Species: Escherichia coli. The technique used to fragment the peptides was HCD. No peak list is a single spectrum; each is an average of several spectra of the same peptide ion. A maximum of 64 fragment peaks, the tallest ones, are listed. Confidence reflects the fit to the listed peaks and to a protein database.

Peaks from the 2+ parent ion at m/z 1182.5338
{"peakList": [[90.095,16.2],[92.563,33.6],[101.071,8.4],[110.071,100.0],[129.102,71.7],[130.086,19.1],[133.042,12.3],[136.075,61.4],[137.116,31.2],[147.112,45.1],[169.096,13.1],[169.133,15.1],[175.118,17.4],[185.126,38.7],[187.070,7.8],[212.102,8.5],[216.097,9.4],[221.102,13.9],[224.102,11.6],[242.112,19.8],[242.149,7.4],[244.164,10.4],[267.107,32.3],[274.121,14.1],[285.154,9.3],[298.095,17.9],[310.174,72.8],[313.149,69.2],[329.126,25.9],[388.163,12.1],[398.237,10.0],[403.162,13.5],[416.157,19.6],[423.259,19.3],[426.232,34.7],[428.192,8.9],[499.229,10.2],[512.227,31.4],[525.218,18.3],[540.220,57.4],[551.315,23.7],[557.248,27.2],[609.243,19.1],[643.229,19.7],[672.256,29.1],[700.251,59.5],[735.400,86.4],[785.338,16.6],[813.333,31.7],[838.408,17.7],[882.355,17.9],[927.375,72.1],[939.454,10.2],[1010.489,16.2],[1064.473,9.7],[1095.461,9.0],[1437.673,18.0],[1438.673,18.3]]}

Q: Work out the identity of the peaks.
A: y1 (147.112), y2 (310.174), y3 (423.259), y5 (551.315), y7 (735.400), y8 (838.408), y9 (939.454), y10 (1010.489), y14 (1437.673), b2 (274.121), b3 (403.162), b4 (540.220), b5 (700.251), b6 (813.333), b7 (927.375), b9 (1095.461), y1-H2O (129.102), y1-NH3 (130.086), a4 (512.227), a5 (672.256), a6 (785.338), int. PA (169.096), int. AI (185.126), int. NP (212.102), int. SGA (216.097), int. PSG-H2O (224.102), int. PSG (242.112), int. GAI (242.149), int. EH (267.107), int. HC(+57.02) (298.095), int. PSGA (313.149), int. PAC(+57.02) (329.126), int. C(+57.02)LN (388.163), int. PSGAI (426.232), int. PAC(+57.02)V (428.192), int. PAC(+57.02)VA (499.229), int. HC(+57.02)LN (525.218), imm(H) (110.071), imm(C(cam)) (133.042), imm(Y) (136.075), y14 13C (1438.673)

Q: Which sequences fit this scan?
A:
1. LC(+57.02)EHC(+57.02)LNPAC(+57.02)VATCPSGAIYK (near certain, 99%)

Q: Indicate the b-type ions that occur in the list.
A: b2, b3, b4, b5, b6, b7 and b9.

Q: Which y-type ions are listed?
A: y1, y2, y3, y5, y7, y8, y9, y10 and y14.